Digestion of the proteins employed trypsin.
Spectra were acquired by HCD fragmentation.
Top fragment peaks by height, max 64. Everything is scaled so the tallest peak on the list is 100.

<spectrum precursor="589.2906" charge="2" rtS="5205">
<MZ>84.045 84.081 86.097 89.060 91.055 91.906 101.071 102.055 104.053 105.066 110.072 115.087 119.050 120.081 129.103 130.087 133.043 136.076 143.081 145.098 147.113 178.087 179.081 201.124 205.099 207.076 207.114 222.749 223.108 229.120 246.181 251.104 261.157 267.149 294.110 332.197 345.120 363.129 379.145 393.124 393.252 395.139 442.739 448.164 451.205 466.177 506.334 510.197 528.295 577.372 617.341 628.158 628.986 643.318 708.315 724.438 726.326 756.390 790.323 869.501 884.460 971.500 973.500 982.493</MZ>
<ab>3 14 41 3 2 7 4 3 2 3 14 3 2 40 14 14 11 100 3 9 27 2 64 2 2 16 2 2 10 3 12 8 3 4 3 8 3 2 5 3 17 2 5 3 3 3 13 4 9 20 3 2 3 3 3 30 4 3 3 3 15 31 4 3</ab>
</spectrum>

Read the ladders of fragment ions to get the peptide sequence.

The precursor m/z of 589.2906 at charge 2+ translates to a neutral mass of 1176.567 Da.

y series, read from the C-terminus, beginning at water plus a proton (19.018):
y1 147.113: +128.095 = K
y2 246.181: +99.068 = V
y3 393.252: +147.071 = F
y4 506.334: +113.082 = L/I
y5 577.372: +71.038 = A
y6 724.438: +147.066 = F
y7 884.460: +160.022 = C(+57.02)
y8 971.500: +87.040 = S
MH+ - last y ion: 206.07 = Y with the terminal +43.01

Take a proton (1.007) as the start and read the b series from the N-terminus:
b1 207.076: +206.069 = Y with the terminal +43.01
b2 294.110: +87.034 = S

[+43.0058]-YSC[+57.0215]FALFVK, calculated mass 1176.564 Da, is the peptide that was matched. Caveat: nothing in these steps tells L from I.

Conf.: 0.99
Peaks accounted for:
ion	m/z
y1 +K	147.113
y2 +V	246.181
y3 +F	393.252
y4 +L	506.334
y5 +A	577.372
y6 +F	724.438
y7 +C[+57.0215]	884.460
y7++	442.739
y8 +S	971.500
b1 +[+43.0058]-Y	207.076
b2 +S	294.110
y1-H2O	129.103
y1-NH3	130.087
a1	179.081
int. FAL	332.197
int. C[+57.0215]FA	379.145
int. SC[+57.0215]F	395.139
int. SC[+57.0215]FA	466.177
imm K-NH3	84.081
imm L/I	86.097
imm F	120.081
imm C(cam)	133.043
imm Y	136.076